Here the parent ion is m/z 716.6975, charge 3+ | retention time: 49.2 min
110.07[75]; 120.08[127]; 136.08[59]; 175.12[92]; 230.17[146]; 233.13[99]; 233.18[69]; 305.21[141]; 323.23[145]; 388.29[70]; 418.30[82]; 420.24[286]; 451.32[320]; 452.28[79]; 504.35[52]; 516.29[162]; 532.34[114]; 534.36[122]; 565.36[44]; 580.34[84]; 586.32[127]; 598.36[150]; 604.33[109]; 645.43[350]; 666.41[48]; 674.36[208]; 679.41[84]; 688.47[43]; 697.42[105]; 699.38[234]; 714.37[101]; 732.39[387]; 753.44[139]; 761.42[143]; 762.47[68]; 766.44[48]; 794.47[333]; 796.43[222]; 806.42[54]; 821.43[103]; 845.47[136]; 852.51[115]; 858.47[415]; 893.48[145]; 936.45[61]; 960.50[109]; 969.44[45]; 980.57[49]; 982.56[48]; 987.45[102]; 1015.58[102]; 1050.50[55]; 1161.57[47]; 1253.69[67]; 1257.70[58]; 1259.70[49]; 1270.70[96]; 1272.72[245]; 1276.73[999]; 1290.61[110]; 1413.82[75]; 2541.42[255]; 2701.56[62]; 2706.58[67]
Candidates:
1. (tmtpro)-DPSQIDSNEPYM(ox)K(tmtpro) (prob. 99%)
Mods: a TMTpro tag on the N-terminus, oxidation on M12 and a TMTpro tag on K13
Molecular formula: C80[13C]14H148N18[15N]4O32S
Monoisotopic mass: 2147.0702 Da
Error: +0.2 ppm
Share of listed intensity explained: 37%
Cleavages seen: 10 of 12
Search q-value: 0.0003
From protein: Eukaryotic translation initiation factor 3 subunit I (Eif3i, B0BNA7)
Neutral mass: 2147.071 Da
Stretches of unproven order: P2-S3, S7-N8
Fragment annotation:
858.47: y4
732.39: b4
794.47: y4-CH4SO
451.32: y1
420.24: b1
598.36: y2
761.42: y3
305.21: tag ion
845.47: b5
586.32: b3-H2O
534.36: y2-CH4SO
1290.61: b9
604.33: b3
960.50: b6
697.42: y3-CH4SO
714.37: b4-H2O
580.34: y2-H2O
136.08: imm(Y)
1161.57: b8

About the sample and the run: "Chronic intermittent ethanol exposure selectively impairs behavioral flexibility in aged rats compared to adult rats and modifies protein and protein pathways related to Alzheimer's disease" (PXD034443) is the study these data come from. Derived from Rattus norvegicus. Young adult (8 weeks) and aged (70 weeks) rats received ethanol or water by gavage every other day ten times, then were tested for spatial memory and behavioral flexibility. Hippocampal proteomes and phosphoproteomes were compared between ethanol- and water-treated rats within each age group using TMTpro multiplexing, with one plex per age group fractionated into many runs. Cleaved with trypsin. Acquisition instrument: Q Exactive HF.